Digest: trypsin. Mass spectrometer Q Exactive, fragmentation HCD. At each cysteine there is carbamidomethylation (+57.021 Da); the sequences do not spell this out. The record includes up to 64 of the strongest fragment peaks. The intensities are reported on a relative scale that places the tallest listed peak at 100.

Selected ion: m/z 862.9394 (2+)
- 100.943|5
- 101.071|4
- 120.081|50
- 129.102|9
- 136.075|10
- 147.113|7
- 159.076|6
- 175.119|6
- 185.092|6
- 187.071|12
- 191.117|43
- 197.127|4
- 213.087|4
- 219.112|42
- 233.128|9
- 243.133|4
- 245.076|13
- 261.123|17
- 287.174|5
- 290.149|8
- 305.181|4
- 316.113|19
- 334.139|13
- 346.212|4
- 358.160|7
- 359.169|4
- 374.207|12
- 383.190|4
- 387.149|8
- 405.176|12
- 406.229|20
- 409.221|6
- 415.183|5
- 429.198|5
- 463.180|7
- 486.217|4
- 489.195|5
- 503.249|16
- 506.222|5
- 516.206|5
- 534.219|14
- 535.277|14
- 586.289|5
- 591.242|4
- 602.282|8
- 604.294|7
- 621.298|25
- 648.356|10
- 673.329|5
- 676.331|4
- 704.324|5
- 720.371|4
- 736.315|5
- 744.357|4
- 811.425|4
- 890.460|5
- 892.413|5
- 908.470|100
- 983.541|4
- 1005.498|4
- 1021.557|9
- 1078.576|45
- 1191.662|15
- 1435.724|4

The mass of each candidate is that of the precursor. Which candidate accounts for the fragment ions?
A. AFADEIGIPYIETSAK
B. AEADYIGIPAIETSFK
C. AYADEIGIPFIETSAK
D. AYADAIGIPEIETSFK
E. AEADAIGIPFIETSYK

The answer is AFADEIGIPYIETSAK, option A. Matched b and y ion counts: 15 for A, 2 for B, 5 for C, 1 for D and 2 for E.

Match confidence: 99%
Peaks accounted for: y_1 at 147.113 | y_3 at 305.181 | y_4 at 406.229 | y_6 at 648.356 | y_7 at 811.425 | y_8 at 908.470 | y_9 at 1021.557 | y_10 at 1078.576 | y_11 at 1191.662 | y_13 at 1435.724 | b_2 at 219.112 | b_3 at 290.149 | b_4 at 405.176 | b_5 at 534.219 | b_7 at 704.324 | y_1-H2O at 129.102 | y_3-H2O at 287.174 | y_8-H2O at 890.460 | b_5-H2O at 516.206 | a_2 at 191.117 | a_5 at 506.222 | a_7 at 676.331 | int. SA at 159.076 | int. AD at 187.071 | int. PY-CO at 233.128 | int. EI at 243.133 | int. DE at 245.076 | int. PY at 261.123 | int. ADE at 316.113 | int. FAD at 334.139 | int. DEI at 358.160 | int. IPY at 374.207 | int. DEIG at 415.183 | int. ADEI at 429.198 | int. FADE at 463.180 | int. PYIE at 503.249 | int. PYIET at 604.294 | F immonium at 120.081 | Y immonium at 136.075